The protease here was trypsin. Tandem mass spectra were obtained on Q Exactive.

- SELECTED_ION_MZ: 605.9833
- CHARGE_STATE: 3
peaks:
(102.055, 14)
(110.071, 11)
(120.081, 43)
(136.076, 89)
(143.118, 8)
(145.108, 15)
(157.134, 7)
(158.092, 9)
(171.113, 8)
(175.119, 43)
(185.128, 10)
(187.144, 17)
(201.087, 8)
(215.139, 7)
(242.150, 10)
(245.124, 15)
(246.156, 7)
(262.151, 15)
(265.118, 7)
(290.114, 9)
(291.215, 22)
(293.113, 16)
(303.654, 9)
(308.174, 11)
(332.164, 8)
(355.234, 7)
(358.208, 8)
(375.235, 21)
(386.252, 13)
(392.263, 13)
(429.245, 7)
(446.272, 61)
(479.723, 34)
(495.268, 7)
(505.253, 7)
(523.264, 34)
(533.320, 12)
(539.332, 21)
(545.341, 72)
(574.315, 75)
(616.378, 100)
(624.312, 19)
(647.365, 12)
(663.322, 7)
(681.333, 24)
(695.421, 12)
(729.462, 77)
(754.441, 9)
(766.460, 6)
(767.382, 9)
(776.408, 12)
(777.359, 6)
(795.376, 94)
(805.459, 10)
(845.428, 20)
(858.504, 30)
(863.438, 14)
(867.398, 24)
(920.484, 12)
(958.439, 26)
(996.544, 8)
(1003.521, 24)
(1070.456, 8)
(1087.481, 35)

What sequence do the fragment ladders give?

A neutral mass of 1814.928 Da follows from the precursor at m/z 605.9833 with charge 3+.

Take water plus a proton (19.018) as the start and read the y series from the C-terminus:
y1 175.119: +156.101 = R
y2 262.151: +87.032 = S
y3 375.235: +113.084 = L/I
y4 446.272: +71.037 = A
y5 545.341: +99.069 = V
y6 616.378: +71.037 = A
y7 729.462: +113.084 = L/I
y8 858.504: +129.042 = E
Delta mass, final y ion to intact peptide (MH+): 957.43 = a stretch of undetermined residues

Reading from the N-terminal end, the b series starts at a proton (1.007):
b1 308.174: +307.167 = Y with the terminal +144.10
b3 523.264: +215.090 = a gap (could be N + T, or Q + S, in either order)
b4 624.312: +101.048 = T
b5 681.333: +57.021 = G
b6 795.376: +114.043 = N
b7 958.439: +163.063 = Y
b8 1087.481: +129.042 = E

Result: (+144.10)-Y<gap 215.090>TGNYELAVALSR, incomplete where a mass is shown. Any L could be I.

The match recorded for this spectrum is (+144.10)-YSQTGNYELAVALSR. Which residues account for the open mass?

SQ weighs 215.091, for the gap of 215.090.
Whole peptide: calculated 1814.928 Da, measured 1814.928.

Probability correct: 99%
Peak identities:
102.055	immonium E
136.076	immonium Y
143.118	internal AV-CO
145.108	intact tag
157.134	internal LA-CO
158.092	y1-NH3
171.113	internal AV
175.119	y1
185.128	internal LA
242.150	internal AVA
245.124	y2-NH3
262.151	y2
265.118	internal YE-CO
293.113	internal YE
308.174	b1
355.234	internal LAVA
358.208	y3-NH3
375.235	y3
429.245	y4-NH3
446.272	y4
495.268	a3
505.253	b3-H2O
523.264	b3
545.341	y5
616.378	y6
624.312	b4
663.322	b5-H2O
681.333	b5
729.462	y7
767.382	a6
777.359	b6-H2O
795.376	b6
858.504	y8
958.439	b7
1070.456	b8-NH3
1087.481	b8